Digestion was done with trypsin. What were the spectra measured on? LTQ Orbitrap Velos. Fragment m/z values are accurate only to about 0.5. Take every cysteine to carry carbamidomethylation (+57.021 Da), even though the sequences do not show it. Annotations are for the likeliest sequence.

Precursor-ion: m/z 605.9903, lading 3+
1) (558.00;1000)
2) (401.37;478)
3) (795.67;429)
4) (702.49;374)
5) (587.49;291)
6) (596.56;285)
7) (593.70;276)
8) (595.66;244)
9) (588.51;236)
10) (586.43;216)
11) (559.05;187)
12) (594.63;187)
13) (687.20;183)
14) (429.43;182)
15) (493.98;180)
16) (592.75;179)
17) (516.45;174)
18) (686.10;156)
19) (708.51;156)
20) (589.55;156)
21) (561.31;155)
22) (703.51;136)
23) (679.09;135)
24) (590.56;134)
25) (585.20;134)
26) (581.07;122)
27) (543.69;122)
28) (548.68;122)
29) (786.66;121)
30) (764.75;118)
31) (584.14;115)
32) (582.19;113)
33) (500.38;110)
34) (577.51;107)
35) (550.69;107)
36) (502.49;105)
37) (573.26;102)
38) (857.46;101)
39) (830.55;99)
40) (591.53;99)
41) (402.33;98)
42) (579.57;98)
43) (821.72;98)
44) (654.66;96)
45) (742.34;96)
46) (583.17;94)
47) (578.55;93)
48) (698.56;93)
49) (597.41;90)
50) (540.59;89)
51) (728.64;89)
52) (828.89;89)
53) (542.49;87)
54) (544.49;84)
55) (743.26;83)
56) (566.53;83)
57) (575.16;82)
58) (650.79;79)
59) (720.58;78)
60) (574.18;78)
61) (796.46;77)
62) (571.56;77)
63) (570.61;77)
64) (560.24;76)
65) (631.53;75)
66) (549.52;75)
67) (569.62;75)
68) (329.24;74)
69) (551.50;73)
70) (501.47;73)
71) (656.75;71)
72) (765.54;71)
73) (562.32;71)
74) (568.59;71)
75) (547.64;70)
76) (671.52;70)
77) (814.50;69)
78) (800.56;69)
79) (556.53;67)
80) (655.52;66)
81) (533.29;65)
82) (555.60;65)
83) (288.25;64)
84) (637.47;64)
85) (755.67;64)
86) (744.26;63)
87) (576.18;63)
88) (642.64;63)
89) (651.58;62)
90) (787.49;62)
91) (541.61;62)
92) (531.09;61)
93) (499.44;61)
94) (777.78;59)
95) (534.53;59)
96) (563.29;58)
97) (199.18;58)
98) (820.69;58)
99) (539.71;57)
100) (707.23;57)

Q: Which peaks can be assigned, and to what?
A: 288.25 y2 +LR, 401.37 y3 +I, 516.45 y4 +D, 702.49 y6 +VS, 830.55 y7 +Q, 573.26 y10²⁺ +ADE, 698.56 y12²⁺ +HI, 795.67 y14²⁺ +GH, 671.52 b6, 857.46 b8 +AD, 429.43 b8²⁺, 493.98 b9²⁺ +E, 558.00 b10²⁺ +Q, 708.51 b13²⁺ +VSD, 821.72 b15²⁺ +IL, 402.33 y3+i, 703.51 y6+i

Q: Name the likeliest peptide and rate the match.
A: LIGHHIADEQVSDILR (confident)

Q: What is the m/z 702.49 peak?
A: The ion at m/z 702.49 is y6, corresponding to the last 6 residues (VSDILR), charge 1+.

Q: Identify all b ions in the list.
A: b6, b8, b9, b10, b13 and b15.